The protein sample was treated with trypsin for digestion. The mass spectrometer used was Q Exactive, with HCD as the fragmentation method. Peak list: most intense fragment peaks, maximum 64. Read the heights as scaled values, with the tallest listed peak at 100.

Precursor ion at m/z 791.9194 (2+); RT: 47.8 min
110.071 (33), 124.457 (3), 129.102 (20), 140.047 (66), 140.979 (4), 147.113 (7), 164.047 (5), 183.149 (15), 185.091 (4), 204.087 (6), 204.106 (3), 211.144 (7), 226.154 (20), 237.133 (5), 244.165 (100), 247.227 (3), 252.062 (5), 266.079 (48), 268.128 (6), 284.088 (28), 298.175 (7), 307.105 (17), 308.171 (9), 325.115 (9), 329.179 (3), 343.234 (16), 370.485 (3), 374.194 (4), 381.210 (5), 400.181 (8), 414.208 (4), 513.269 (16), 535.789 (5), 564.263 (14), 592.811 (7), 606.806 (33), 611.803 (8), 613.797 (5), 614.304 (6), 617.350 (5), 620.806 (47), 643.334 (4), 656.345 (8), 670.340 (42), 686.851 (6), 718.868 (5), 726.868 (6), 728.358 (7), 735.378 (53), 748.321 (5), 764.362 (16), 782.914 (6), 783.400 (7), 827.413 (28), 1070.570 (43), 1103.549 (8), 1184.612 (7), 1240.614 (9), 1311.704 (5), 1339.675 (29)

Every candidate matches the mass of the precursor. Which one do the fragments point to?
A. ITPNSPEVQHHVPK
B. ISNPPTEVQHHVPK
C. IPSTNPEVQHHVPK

Option C.

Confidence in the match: near certain, 99%
Interpreted peaks: 147.113 y1; 244.165 y2; 343.234 y3; 617.350 y5; 1070.570 y9; 535.789 y9^2; 1184.612 y10; 592.811 y10^2; 643.334 y11^2; 686.851 y12^2; 735.378 y13^2; 211.144 b2; 298.175 b3; 513.269 b5; 1103.549 b10; 1240.614 b11; 620.806 b11^2; 1339.675 b12; 670.340 b12^2; 718.868 b13^2; 129.102 y1-H2O; 226.154 y2-H2O; 726.868 y13-NH3^2; 381.210 b4-H2O; 611.803 b11-H2O^2; 183.149 a2; 782.914 precursor-H2O^2; 783.400 precursor-NH3^2; 185.091 int PS; 237.133 int HV; 374.194 int HHV; 400.181 int PSTN; 110.071 H immonium